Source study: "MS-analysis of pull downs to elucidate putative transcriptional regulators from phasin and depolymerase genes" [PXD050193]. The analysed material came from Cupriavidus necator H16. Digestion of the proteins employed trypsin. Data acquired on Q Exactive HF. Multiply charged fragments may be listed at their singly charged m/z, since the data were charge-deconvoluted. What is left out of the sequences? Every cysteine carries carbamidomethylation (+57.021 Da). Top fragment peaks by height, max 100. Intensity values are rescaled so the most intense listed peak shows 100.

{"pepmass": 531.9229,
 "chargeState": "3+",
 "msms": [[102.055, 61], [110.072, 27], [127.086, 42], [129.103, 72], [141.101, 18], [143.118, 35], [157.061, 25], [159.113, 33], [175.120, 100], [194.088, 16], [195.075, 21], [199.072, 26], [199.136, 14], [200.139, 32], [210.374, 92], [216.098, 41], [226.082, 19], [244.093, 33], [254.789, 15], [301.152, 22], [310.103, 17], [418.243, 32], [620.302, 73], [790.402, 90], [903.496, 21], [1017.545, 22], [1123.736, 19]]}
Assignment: NEM[+15.9949]SVNIGISDKDR - confident, 99%
From protein: DNA starvation/stationary phase protection protein (H16_A3108, Q0K738)
Residues: 5-18
Species: Cupriavidus necator
Residues the ladder does not order: N1-E2, M3-V5, G8-I9, S10-D11, K12-D13
Peak identities: y1 at 175.120, y7 at 790.402, y5 at 620.302, immonium E at 102.055, a2 at 216.098, b2 at 244.093, y3 at 418.243, SVN internal at 301.152, y9 at 1017.545, y8 at 903.496, b2-H2O at 226.082